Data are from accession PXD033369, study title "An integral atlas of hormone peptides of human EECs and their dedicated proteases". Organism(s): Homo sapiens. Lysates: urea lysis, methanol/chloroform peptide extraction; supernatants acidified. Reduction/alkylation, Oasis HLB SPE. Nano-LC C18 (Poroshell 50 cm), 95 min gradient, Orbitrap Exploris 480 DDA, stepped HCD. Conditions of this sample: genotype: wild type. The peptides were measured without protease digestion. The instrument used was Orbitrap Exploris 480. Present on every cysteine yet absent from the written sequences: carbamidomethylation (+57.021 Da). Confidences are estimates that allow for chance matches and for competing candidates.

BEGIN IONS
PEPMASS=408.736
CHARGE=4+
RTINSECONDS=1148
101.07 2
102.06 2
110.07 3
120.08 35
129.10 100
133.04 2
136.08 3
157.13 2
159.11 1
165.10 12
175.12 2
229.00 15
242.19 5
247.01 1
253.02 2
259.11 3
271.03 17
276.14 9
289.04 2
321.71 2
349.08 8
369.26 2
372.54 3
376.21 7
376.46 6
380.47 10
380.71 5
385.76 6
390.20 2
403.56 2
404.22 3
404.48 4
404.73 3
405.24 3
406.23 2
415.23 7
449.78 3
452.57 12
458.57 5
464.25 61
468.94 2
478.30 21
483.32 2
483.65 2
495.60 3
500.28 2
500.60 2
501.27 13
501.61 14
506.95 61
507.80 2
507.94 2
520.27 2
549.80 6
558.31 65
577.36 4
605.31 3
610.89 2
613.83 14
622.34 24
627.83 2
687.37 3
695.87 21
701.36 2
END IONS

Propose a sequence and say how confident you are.
LKFQCGQKTLRPR, probability 99%

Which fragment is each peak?
- 101.07: Q immonium
- 120.08: F immonium
- 133.04: C(cam) immonium
- 175.12: y1
- 242.19: b2
- 276.14: int. FQ
- 321.71: y5 2+
- 372.54: y9 3+
- 380.47: y12 4+
- 380.71: y12 4+ isotope
- 385.76: y6 2+
- 404.48: precursor-NH3 4+
- 415.23: y10 3+
- 449.78: y7 2+
- 464.25: y11 3+
- 478.30: y8 2+
- 506.95: y12 3+
- 549.80: y9-NH3 2+
- 558.31: y9 2+
- 613.83: y10-NH3 2+
- 622.34: y10 2+
- 687.37: y11-NH3 2+
- 695.87: y11 2+